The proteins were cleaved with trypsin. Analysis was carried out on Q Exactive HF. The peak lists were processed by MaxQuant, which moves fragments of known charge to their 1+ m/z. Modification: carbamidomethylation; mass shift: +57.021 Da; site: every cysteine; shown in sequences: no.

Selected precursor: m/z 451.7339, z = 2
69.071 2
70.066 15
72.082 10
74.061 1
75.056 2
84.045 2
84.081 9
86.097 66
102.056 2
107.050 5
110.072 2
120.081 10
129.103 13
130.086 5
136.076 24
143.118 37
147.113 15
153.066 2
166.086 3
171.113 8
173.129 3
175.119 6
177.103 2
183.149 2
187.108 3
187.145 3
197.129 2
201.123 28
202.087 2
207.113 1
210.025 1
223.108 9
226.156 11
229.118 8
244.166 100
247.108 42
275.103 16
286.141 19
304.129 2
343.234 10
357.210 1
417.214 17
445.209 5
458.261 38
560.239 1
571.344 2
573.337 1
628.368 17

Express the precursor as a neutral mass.
Multiplying (m/z − 1.00728) by 2 gives a neutral mass of 901.453 Da.

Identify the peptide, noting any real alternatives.
(pyro)-QYGIDVPK, secure

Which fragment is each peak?
70.07 imm. P, 72.08 imm. V, 84.05 a1, 84.08 imm. K-NH3, 86.10 imm. L/I, 129.10 y1-H2O, 130.09 y1-NH3, 136.08 imm. Y, 143.12 internal GI-CO, 147.11 y1, 171.11 internal GI, 197.13 internal VP, 201.12 internal ID-CO, 226.16 y2-H2O, 229.12 internal ID, 244.17 y2, 247.11 a2, 275.10 b2, 286.14 internal GID, 304.13 a3, 343.23 y3, 417.21 a4, 445.21 b4, 458.26 y4, 560.24 b5, 571.34 y5, 628.37 y6

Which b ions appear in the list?
b2, b4 and b5.

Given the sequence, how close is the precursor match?
Referenced to the computed m/z of 451.7345, the error is -1.4 ppm.

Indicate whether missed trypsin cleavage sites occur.
The peptide contains none.